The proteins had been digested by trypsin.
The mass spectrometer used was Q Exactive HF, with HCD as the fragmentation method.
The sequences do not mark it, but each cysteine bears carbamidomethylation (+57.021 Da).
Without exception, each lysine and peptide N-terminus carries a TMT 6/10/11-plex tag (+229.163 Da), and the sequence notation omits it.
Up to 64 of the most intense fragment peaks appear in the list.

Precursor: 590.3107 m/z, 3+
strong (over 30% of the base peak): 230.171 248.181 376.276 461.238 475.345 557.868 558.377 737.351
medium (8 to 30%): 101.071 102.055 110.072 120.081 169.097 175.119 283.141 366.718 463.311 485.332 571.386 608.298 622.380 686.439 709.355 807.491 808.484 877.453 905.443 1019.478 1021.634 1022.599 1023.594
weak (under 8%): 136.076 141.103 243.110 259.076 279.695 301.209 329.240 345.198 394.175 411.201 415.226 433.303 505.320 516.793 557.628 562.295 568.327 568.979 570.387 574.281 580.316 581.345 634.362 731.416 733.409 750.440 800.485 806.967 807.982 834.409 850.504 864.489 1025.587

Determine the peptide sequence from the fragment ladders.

The precursor has m/z 590.3107 and charge 3+, which gives a neutral mass of 1767.910 Da.

y ions, from the C-terminus, starting at water plus a proton (19.018):
y1 376.276: +357.258 = K(+229.16)
y2 475.345: +99.069 = V
y3 622.380: +147.035 = M(+15.99)
y4 750.440: +128.060 = Q
y5 864.489: +114.049 = N
What is left from the last y ion to MH+: 904.43 = residues left unassigned

b series, read from the N-terminus, starting from a proton (1.007):
b1 301.209: +300.202 = A with the terminal +229.16
b2 461.238: +160.029 = C(+57.02)
b4 737.351: +276.113 = maybe E + F; order not shown
b5 834.409: +97.058 = P
b6 905.443: +71.034 = A
b7 1019.478: +114.035 = N

Putting the steps together: AC<gap 276.113>PANQM[Oxidation]VK. This is not a full sequence.

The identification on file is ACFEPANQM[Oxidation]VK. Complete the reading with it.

- FE: calculated 276.111, observed 276.113
Calculated mass 1767.905 Da; observed 1767.910 Da.

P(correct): 0.99
Fragment ions: y1 at 376.276, y2 at 475.345, y3 at 622.380, y4 at 750.440, y5 at 864.489, y7^2 at 516.793, b1 at 301.209, b2 at 461.238, b4 at 737.351, b5 at 834.409, b6 at 905.443, b7 at 1019.478, y4-64 at 686.439, y4-17 at 733.409, y5-64 at 800.485, a3 at 580.316, a4 at 709.355, precursor-64^3 at 568.979, internal PA-28 at 141.103, internal PA at 169.097, internal NQ at 243.110, internal PAN at 283.141, internal PANQ at 411.201, Q immonium at 101.071, E immonium at 102.055, F immonium at 120.081, whole tag at 230.171